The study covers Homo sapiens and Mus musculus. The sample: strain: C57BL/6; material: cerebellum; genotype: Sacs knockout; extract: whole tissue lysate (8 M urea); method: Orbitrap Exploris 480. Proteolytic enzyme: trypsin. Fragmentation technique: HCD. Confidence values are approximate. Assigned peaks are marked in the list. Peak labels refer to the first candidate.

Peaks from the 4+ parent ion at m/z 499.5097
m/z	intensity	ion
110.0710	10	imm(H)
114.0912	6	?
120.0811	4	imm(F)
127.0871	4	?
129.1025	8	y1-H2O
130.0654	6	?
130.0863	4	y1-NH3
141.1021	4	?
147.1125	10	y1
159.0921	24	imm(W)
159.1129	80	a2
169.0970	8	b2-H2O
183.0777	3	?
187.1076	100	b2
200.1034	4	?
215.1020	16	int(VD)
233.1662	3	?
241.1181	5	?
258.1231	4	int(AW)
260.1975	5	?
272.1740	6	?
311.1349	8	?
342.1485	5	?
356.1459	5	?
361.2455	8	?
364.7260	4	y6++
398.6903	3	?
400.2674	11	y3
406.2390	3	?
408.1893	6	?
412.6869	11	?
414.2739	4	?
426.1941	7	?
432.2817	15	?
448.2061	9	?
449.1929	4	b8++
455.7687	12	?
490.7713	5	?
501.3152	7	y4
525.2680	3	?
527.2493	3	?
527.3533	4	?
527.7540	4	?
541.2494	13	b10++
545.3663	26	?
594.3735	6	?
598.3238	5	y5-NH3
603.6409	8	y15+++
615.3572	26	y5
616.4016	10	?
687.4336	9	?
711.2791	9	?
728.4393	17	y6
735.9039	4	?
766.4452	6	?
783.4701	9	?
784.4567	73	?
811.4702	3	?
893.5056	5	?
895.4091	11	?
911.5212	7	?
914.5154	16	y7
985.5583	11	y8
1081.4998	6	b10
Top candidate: SVDSHFSHLAWINTPRK [0.99]
Modified residues: none | Chemical formula: C90H135N27O25 | Calculated monoisotopic mass: 1994.0122 Da | Error: -1.3 ppm | Matched intensity: 54% | Cleavages seen: 9 of 16 | Termini: one end was not made by the enzyme | Order not shown by the fragments: S1-V2, D3-H8, P15-R16